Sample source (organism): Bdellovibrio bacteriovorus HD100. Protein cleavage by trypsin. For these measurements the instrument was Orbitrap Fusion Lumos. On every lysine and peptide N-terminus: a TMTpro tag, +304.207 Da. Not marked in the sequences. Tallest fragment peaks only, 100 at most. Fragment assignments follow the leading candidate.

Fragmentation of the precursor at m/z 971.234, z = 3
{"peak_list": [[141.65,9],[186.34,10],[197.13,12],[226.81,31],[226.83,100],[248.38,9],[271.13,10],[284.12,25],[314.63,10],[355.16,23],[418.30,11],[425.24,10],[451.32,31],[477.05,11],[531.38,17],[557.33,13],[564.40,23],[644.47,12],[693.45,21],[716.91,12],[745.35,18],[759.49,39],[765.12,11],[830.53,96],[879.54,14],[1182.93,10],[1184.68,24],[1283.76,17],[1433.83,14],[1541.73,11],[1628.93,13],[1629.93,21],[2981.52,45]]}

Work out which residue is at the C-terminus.
That is lysine (K).

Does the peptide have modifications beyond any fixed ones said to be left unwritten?
Nope.

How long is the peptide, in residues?
It contains 22 residues.

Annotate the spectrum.
* 197.13 = int VP
* 284.12 = int DAP
* 355.16 = int APEG
* 418.30 = b1
* 425.24 = int PVLD
* 451.32 = y1
* 531.38 = b2
* 564.40 = y2
* 644.47 = b3
* 693.45 = y3
* 716.91 = y10++
* 759.49 = b4
* 830.53 = b5
* 879.54 = y5
* 1184.68 = b9
* 1283.76 = b10
* 1628.93 = y12
* 1629.93 = y12 13C

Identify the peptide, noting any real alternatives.
LLLDAPEGAVPVPVLDESVELK (very high, 99%)